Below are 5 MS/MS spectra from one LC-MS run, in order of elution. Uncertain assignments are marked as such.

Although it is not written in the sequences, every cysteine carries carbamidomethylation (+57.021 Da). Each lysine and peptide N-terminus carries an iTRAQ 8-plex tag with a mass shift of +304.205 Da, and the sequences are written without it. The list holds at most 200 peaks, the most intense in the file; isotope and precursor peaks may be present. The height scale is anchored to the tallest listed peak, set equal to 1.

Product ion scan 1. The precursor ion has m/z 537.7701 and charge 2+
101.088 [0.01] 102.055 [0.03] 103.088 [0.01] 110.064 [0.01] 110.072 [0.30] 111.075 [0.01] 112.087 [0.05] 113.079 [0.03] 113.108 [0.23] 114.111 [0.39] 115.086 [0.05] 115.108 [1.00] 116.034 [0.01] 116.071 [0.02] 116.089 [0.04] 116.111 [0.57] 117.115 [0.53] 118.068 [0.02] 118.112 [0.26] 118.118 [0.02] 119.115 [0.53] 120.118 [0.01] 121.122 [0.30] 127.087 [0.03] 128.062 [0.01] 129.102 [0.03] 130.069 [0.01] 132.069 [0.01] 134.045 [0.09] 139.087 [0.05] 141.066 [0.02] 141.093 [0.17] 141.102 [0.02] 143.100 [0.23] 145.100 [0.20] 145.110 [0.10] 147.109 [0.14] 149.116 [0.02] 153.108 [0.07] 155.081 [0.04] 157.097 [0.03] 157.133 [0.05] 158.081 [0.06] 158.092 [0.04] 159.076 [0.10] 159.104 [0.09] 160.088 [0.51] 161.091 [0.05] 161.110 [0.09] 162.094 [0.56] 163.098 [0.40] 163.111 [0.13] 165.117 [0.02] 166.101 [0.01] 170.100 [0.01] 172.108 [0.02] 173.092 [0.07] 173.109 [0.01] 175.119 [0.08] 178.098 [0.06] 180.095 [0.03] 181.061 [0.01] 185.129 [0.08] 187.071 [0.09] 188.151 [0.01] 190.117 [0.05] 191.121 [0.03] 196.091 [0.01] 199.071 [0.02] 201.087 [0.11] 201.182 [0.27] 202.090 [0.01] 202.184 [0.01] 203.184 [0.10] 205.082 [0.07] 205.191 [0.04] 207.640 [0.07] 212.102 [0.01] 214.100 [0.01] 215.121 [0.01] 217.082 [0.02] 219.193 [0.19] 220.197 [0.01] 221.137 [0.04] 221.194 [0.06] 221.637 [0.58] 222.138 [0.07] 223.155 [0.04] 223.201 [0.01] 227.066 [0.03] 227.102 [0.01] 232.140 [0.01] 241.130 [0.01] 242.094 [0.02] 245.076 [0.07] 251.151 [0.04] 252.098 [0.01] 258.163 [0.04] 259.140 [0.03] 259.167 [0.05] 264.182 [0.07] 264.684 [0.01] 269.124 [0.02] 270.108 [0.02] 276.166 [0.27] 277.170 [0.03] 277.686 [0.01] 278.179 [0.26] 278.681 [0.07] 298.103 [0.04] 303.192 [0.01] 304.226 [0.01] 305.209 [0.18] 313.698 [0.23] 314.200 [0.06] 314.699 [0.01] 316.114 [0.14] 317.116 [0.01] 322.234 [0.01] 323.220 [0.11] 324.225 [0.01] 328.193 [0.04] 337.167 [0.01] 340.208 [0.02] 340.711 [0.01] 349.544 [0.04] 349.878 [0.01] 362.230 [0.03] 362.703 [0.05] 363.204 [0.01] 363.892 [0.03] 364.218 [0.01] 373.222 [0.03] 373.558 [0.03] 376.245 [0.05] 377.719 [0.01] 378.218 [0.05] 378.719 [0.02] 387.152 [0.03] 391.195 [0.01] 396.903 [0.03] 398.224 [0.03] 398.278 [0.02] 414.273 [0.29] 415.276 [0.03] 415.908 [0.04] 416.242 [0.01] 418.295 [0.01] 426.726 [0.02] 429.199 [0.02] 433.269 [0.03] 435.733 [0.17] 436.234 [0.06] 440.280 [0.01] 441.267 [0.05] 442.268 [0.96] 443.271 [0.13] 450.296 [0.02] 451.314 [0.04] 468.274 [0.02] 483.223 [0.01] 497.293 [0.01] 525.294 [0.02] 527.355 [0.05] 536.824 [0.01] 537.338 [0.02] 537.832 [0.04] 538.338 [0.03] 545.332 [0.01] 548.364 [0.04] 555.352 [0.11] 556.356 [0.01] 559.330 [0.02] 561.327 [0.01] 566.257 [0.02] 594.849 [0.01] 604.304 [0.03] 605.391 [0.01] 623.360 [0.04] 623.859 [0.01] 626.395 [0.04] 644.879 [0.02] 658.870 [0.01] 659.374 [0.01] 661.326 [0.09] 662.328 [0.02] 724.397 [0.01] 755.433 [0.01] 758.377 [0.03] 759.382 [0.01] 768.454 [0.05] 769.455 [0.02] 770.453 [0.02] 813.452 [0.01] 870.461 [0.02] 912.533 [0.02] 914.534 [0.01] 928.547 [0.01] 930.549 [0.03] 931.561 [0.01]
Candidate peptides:
1. HIAEDAD: 95%
Theoretical neutral mass: 1073.5296 Da | Precursor mass error: -3.7 ppm | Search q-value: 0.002
Identified fragments:
102.055: immonium E
110.072: immonium H
111.075: immonium H isotope
113.108: reporter ion
114.111: reporter ion
115.108: reporter ion
116.034: y1-H2O
116.111: reporter ion
117.115: reporter ion
118.112: reporter ion
118.118: reporter ion
119.115: reporter ion
120.118: reporter ion
121.122: reporter ion
134.045: y1
187.071: y2-H2O
205.082: y2
298.103: internal AED-H2O
316.114: internal AED
317.116: internal AED isotope
378.218: b4++
378.719: b4++ isotope
387.152: internal AEDA
414.273: a1
415.276: a1 isotope
426.726: b5-H2O++
429.199: internal IAED
435.733: b5++
436.234: b5++ isotope
442.268: b1
443.271: b1 isotope
527.355: a2
555.352: b2
556.356: b2 isotope
626.395: b3
755.433: b4
870.461: b5

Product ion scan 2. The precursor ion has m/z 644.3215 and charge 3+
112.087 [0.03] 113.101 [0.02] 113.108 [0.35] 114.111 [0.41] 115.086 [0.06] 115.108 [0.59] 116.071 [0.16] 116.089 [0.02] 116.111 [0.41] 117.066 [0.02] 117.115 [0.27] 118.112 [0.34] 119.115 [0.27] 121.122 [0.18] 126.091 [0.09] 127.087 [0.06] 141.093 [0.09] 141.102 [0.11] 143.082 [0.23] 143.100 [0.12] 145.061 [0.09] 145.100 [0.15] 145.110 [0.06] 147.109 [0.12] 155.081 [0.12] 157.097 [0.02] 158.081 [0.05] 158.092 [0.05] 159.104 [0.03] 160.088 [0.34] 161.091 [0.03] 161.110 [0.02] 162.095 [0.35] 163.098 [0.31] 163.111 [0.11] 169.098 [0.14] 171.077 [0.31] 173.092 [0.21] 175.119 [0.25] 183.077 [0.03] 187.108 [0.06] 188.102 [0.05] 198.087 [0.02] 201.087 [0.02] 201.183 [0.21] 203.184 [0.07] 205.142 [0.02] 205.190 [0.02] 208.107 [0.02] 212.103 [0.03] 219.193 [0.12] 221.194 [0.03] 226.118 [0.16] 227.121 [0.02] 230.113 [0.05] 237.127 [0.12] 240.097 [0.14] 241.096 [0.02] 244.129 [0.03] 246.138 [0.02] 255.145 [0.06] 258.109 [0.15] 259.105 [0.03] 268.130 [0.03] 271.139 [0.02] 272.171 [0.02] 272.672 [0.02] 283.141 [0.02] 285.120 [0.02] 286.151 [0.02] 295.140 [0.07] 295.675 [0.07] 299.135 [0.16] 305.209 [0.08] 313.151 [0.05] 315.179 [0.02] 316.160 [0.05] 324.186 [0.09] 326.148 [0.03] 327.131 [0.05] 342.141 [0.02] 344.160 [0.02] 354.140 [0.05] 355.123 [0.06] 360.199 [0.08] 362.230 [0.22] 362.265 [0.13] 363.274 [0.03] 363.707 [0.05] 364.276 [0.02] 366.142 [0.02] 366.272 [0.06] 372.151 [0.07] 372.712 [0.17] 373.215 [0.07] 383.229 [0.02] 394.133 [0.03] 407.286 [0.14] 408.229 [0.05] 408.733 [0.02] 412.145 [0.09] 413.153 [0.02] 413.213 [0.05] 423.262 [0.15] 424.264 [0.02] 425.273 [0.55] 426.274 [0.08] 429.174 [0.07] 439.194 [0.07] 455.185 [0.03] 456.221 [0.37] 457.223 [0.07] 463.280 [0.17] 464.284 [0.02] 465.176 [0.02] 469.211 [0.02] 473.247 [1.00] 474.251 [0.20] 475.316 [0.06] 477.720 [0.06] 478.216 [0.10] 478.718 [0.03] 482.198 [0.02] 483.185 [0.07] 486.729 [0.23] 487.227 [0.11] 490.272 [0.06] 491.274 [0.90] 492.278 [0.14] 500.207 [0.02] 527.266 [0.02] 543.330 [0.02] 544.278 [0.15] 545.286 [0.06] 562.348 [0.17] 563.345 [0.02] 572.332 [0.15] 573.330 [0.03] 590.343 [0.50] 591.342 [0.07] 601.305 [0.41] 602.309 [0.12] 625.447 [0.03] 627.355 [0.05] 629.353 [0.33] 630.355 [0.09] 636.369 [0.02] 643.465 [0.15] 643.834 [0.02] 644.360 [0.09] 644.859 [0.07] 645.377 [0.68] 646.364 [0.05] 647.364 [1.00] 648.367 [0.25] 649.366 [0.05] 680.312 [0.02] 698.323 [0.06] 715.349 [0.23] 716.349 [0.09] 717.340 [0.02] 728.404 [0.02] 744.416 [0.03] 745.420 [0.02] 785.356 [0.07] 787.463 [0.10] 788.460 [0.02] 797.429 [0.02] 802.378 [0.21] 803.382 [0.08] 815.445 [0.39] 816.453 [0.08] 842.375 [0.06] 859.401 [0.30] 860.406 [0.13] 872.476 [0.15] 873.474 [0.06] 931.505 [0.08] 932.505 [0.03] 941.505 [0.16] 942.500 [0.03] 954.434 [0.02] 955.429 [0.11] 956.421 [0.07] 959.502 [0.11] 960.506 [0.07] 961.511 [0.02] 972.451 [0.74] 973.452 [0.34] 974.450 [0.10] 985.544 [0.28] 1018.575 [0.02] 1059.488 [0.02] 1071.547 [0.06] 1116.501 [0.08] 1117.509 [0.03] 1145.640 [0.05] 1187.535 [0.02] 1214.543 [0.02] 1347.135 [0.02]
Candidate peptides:
1. GEVGPAGSP[Oxidation]GSNGAP[Oxidation]GQR: 75%
2. something unlisted: 25%
Identified fragments:
112.087: immonium R-NH3
113.108: reporter ion
114.111: reporter ion
115.108: reporter ion
116.111: reporter ion
117.066: internal GS-CO
117.115: reporter ion
118.112: reporter ion
119.115: reporter ion
121.122: reporter ion
127.087: internal GP-CO
141.102: internal PA-CO
143.082: internal P[Oxidation]G-CO
145.061: internal GS
155.081: internal GP
157.097: internal VG
158.092: y1-NH3
169.098: internal PA
171.077: internal P[Oxidation]G
173.092: internal SP[Oxidation]-CO
175.119: y1
183.077: internal SP[Oxidation]-H2O
201.087: internal SP[Oxidation]
226.118: internal GPA
227.121: internal GPA isotope
237.127: y4++
240.097: internal GSP[Oxidation]-H2O
258.109: internal GSP[Oxidation]
259.105: internal GSN
283.141: internal GPAG
286.151: y2-NH3
299.135: internal P[Oxidation]GQ
305.209: cleaved tag
313.151: internal PAGS
360.199: y3
362.230: b1
372.151: internal P[Oxidation]GSN
429.174: internal P[Oxidation]GSNG
456.221: y4-NH3
457.223: y4-NH3 isotope
463.280: a2
464.284: a2 isotope
473.247: y4
474.251: y4 isotope
477.720: y10-H2O++
478.216: y10-NH3++
478.718: y10-NH3++ isotope
486.729: y10++
487.227: y10++ isotope
491.274: b2
492.278: b2 isotope
500.207: internal P[Oxidation]GSNGA
527.266: y5-NH3
544.278: y5
545.286: y5 isotope
562.348: a3
572.332: b3-H2O
573.330: b3-H2O isotope
590.343: b3
591.342: b3 isotope
601.305: y6
602.309: y6 isotope
629.353: b4-H2O
630.355: b4-H2O isotope
647.364: b4
648.367: b4 isotope
649.366: b4 2nd isotope
698.323: y7-NH3
715.349: y7
716.349: y7 isotope
744.416: b5
745.420: b5 isotope
785.356: y17++
787.463: a6
788.460: a6 isotope
797.429: b6-H2O
802.378: y8
803.382: y8 isotope
815.445: b6
816.453: b6 isotope
842.375: y9-NH3
859.401: y9
860.406: y9 isotope
872.476: b7
873.474: b7 isotope
941.505: b8-H2O
942.500: b8-H2O isotope
954.434: y10-H2O
955.429: y10-NH3
959.502: b8
960.506: b8 isotope
961.511: b8 2nd isotope
972.451: y10
973.452: y10 isotope
974.450: y10 2nd isotope
1059.488: y11
1116.501: y12
1117.509: y12 isotope
1187.535: y13

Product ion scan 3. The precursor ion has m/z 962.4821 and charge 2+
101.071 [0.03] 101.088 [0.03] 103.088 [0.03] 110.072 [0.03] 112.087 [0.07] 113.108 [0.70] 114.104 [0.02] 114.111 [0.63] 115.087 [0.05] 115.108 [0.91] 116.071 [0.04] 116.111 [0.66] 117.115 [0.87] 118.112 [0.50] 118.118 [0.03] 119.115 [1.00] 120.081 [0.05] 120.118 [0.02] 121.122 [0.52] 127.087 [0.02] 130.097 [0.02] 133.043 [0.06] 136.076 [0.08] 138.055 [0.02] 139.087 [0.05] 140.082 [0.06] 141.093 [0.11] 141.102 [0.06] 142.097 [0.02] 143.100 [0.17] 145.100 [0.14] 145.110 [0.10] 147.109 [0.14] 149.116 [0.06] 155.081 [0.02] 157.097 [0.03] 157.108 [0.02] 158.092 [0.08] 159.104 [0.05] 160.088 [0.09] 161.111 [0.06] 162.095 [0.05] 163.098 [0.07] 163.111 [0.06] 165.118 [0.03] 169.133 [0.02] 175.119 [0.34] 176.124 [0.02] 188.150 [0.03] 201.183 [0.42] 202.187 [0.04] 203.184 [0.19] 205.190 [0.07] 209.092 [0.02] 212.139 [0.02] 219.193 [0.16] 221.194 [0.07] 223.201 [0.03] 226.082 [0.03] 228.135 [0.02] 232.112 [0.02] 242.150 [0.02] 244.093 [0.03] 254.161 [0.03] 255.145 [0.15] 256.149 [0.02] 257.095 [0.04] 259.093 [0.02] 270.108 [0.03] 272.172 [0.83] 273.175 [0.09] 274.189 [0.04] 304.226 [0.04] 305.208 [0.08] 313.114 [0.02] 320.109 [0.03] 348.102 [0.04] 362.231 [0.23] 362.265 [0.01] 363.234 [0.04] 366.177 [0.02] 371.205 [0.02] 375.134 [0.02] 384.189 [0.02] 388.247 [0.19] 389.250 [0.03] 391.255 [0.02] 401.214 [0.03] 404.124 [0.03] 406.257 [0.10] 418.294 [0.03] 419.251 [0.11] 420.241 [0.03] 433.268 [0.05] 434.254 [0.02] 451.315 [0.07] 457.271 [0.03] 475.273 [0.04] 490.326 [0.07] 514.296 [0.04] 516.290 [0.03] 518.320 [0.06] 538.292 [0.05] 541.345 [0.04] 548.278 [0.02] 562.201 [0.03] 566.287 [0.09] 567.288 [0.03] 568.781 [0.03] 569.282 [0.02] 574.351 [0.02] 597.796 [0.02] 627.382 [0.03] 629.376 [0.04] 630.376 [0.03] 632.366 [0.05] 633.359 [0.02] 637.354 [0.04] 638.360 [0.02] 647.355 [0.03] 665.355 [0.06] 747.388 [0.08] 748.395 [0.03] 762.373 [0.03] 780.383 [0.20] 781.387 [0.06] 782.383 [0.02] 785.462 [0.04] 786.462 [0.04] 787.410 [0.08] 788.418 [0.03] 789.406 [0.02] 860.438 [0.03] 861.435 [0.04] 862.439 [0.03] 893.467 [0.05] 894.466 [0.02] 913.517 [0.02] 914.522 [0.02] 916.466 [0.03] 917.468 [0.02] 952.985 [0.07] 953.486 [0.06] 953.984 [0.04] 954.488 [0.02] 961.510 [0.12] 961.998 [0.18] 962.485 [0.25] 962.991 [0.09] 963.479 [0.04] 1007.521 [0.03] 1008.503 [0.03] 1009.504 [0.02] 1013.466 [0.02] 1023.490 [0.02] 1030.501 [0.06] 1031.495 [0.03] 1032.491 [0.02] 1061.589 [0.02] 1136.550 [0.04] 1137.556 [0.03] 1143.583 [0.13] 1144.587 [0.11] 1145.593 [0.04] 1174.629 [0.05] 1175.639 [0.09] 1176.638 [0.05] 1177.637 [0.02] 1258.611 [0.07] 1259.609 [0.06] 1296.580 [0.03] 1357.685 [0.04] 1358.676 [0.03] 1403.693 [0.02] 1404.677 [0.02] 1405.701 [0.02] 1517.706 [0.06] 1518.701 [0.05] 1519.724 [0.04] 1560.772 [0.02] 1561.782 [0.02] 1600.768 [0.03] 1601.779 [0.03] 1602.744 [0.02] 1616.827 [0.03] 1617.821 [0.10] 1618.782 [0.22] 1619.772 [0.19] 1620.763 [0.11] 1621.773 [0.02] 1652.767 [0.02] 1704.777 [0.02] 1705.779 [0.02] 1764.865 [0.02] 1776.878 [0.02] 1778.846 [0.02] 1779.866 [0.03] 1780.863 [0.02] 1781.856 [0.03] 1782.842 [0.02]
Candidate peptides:
1. TCVDINECLLEPR as its M+1 isotope: 99%
Theoretical neutral mass: 1921.9544 Da | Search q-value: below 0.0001
Identified fragments:
112.087: immonium R-NH3
113.108: reporter ion
114.104: reporter ion
114.111: reporter ion
115.108: reporter ion
116.111: reporter ion
117.115: reporter ion
118.112: reporter ion
118.118: reporter ion
119.115: reporter ion
120.118: reporter ion
121.122: reporter ion
133.043: immonium C(cam)
157.108: y1-H2O
158.092: y1-NH3
175.119: y1
176.124: y1 isotope
254.161: y2-H2O
255.145: y2-NH3
256.149: y2-NH3 isotope
272.172: y2
273.175: y2 isotope
375.134: internal CVD
384.189: y3-NH3
401.214: y3
404.124: internal NEC
406.257: b1
514.296: y4
538.292: a2
548.278: b2-H2O
566.287: b2
567.288: b2 isotope
627.382: y5
637.354: a3
638.360: a3 isotope
647.355: b3-H2O
665.355: b3
762.373: b4-H2O
780.383: b4
781.387: b4 isotope
782.383: b4 2nd isotope
787.410: y6
788.418: y6 isotope
893.467: b5
894.466: b5 isotope
916.466: y7
917.468: y7 isotope
952.985: p-H2O++
953.486: p-H2O++ isotope
953.984: p-H2O++ 2nd isotope
954.488: p-H2O++ 3rd isotope
1007.521: b6
1013.466: y8-NH3
1030.501: y8
1136.550: b7
1137.556: b7 isotope
1143.583: y9
1144.587: y9 isotope
1145.593: y9 2nd isotope
1258.611: y10
1259.609: y10 isotope
1296.580: b8
1357.685: y11
1517.706: y12
1518.701: y12 isotope

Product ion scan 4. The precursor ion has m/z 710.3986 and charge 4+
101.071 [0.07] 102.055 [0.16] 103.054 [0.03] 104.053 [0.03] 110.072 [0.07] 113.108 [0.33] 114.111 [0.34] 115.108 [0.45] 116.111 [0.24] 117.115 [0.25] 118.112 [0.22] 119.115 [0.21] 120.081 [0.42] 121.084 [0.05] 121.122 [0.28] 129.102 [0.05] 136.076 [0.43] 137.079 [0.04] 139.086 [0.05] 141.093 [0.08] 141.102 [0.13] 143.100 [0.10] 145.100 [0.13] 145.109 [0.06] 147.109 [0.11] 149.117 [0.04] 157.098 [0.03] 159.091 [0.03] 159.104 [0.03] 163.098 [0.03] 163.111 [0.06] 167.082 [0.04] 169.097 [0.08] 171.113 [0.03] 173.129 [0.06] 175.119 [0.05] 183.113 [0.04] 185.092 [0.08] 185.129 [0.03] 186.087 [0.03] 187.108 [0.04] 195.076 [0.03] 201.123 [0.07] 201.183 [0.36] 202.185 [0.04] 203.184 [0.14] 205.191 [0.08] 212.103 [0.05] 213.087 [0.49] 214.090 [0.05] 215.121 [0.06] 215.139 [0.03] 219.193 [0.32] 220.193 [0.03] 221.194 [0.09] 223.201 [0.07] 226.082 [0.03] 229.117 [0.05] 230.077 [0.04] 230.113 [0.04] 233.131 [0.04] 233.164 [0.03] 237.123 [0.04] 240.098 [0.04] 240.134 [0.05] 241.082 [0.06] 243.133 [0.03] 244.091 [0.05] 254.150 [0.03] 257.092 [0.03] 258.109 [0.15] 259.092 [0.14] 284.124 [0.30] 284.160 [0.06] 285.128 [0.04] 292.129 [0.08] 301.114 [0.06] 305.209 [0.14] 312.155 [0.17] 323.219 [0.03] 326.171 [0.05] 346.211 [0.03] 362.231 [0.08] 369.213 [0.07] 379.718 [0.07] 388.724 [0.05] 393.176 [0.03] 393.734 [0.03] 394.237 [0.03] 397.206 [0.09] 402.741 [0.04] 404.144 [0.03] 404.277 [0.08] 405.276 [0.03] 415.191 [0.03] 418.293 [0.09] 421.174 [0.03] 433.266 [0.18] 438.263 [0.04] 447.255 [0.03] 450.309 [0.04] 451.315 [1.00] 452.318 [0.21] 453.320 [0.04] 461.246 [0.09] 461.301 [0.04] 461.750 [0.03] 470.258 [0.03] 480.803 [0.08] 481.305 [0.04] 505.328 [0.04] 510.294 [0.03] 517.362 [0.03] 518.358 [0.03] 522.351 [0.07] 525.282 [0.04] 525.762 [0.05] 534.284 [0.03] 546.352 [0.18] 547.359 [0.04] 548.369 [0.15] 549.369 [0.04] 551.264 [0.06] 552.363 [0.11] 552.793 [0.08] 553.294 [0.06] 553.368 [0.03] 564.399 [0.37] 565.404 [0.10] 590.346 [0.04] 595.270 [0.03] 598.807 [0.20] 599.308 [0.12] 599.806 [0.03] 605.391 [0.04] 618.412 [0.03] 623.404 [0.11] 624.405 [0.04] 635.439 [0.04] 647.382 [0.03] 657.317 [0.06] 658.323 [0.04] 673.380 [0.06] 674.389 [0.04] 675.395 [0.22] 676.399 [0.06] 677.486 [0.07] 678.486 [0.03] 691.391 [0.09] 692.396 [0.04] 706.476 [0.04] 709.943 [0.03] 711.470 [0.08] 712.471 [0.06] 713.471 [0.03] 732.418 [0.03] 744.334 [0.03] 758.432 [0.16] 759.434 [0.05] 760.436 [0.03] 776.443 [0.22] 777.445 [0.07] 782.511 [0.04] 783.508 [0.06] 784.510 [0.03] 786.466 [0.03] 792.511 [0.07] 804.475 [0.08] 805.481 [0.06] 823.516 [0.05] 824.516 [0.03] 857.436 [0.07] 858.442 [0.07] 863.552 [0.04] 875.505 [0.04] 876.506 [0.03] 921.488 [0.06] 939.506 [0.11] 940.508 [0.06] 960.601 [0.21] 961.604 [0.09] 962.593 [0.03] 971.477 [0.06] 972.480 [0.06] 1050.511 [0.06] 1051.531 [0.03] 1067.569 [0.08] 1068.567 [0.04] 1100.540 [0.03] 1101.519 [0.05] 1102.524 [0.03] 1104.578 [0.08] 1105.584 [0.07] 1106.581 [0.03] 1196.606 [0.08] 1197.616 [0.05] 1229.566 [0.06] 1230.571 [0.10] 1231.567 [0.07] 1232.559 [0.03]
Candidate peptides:
1. GAIETYQEVASLPDVPADLLK as its M+1 isotope: 99%
Theoretical neutral mass: 2836.5683 Da | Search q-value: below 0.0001
Identified fragments:
101.071: immonium Q
102.055: immonium E
113.108: reporter ion
114.111: reporter ion
115.108: reporter ion
116.111: reporter ion
117.115: reporter ion
118.112: reporter ion
119.115: reporter ion
121.122: reporter ion
136.076: immonium Y
137.079: immonium Y isotope
284.124: internal PAD
285.128: internal PAD isotope
305.209: cleaved tag
312.155: internal PDV
326.171: internal LPD
362.231: b1
369.213: internal ASLP
393.176: internal TYQ
397.206: internal PADL
405.276: a2
433.266: b2
451.315: y1
452.318: y1 isotope
453.320: y1 2nd isotope
480.803: y6++
481.305: y6++ isotope
510.294: internal PADLL
518.358: a3
546.352: b3
547.359: b3 isotope
564.399: y2
565.404: y2 isotope
595.270: internal PDVPAD
675.395: b4
676.399: b4 isotope
677.486: y3
678.486: y3 isotope
758.432: b5-H2O
759.434: b5-H2O isotope
760.436: b5-H2O 2nd isotope
776.443: b5
777.445: b5 isotope
792.511: y4
863.552: y5
921.488: b6-H2O
939.506: b6
940.508: b6 isotope
960.601: y6
961.604: y6 isotope
1067.569: b7
1068.567: b7 isotope
1196.606: b8
1197.616: b8 isotope

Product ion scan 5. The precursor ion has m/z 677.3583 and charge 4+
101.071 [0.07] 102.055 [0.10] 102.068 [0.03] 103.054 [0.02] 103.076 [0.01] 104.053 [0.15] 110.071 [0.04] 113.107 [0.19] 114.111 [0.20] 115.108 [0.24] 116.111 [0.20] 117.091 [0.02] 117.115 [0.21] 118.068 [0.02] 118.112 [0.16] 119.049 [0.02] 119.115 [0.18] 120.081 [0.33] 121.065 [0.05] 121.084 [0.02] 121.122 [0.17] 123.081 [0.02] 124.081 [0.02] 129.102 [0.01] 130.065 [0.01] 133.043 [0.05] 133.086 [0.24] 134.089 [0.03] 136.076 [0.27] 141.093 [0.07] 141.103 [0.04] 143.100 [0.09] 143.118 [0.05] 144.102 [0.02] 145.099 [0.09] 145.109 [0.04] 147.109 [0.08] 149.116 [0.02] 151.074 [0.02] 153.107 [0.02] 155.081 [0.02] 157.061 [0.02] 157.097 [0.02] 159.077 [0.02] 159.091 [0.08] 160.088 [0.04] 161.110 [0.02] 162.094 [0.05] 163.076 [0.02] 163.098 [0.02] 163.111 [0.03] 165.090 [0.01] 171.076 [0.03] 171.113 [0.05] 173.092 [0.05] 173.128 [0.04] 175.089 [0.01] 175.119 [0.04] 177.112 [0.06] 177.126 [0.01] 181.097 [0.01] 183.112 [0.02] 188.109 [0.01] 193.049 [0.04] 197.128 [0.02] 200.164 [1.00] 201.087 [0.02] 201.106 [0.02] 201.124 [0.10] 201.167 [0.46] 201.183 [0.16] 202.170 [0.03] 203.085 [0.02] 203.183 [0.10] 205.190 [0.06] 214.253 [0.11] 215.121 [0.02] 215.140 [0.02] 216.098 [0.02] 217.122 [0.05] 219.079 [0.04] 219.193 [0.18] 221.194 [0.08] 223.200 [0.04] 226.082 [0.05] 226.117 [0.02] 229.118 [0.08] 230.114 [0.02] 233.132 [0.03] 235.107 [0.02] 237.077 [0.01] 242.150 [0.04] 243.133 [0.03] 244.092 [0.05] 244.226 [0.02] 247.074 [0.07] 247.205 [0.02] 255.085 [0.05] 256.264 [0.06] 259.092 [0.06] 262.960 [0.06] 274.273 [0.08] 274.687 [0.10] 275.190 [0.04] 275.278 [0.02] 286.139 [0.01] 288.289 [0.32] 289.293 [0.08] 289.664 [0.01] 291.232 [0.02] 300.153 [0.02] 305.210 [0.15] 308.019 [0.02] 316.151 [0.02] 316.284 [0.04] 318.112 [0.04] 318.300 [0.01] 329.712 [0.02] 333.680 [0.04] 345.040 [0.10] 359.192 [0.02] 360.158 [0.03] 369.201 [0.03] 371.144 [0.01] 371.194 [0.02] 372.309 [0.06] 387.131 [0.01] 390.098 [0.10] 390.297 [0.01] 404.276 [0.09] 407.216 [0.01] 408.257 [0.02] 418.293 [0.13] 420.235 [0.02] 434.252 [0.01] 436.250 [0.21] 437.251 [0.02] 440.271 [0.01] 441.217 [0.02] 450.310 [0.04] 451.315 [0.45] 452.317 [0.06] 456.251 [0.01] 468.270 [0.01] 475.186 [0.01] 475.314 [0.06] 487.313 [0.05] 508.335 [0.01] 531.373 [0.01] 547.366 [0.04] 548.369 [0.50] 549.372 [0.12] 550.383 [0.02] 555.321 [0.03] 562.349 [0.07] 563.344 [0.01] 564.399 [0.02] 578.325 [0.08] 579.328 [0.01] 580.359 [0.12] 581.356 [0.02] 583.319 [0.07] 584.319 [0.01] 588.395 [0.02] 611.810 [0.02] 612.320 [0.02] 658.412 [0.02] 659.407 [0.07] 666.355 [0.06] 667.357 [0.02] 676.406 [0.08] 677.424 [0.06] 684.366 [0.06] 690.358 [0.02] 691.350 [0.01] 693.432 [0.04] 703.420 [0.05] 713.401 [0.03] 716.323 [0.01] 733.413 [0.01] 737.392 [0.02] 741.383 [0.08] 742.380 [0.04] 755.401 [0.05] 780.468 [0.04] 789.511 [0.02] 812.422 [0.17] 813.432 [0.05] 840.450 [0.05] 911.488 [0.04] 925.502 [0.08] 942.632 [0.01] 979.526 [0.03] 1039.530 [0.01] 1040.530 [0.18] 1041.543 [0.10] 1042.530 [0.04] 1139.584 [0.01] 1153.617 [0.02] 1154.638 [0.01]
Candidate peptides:
1. MFTAGIDLMDMASDILQPK as its M+1 isotope: 98%
Theoretical neutral mass: 2704.4099 Da | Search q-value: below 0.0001
Identified fragments:
101.071: immonium Q
104.053: immonium M
113.107: reporter ion
114.111: reporter ion
115.108: reporter ion
116.111: reporter ion
117.115: reporter ion
118.112: reporter ion
119.115: reporter ion
121.122: reporter ion
230.114: internal TAG
242.150: internal AGI
274.687: y2++
275.190: y2++ isotope
286.139: internal GID
305.210: cleaved tag
316.151: internal SDI
318.112: internal DMA
360.158: internal DLM
408.257: a1
436.250: b1
437.251: b1 isotope
451.315: y1
452.317: y1 isotope
548.369: y2
549.372: y2 isotope
555.321: a2
583.319: b2
584.319: b2 isotope
658.412: y3-H2O
666.355: b3-H2O
667.357: b3-H2O isotope
684.366: b3
737.392: b4-H2O
755.401: b4
789.511: y4
812.422: b5
813.432: b5 isotope
925.502: b6
1040.530: b7
1153.617: b8

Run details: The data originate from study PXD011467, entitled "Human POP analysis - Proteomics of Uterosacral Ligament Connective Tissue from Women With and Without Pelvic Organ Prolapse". Organism of origin: Homo sapiens. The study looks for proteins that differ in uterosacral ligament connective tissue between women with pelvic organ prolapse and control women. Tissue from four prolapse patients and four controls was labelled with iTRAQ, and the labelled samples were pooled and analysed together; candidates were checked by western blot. Sample details: material: uterosacral ligament connective tissue. The protease used was trypsin. The mass spectrometer used for acquisition was Q Exactive.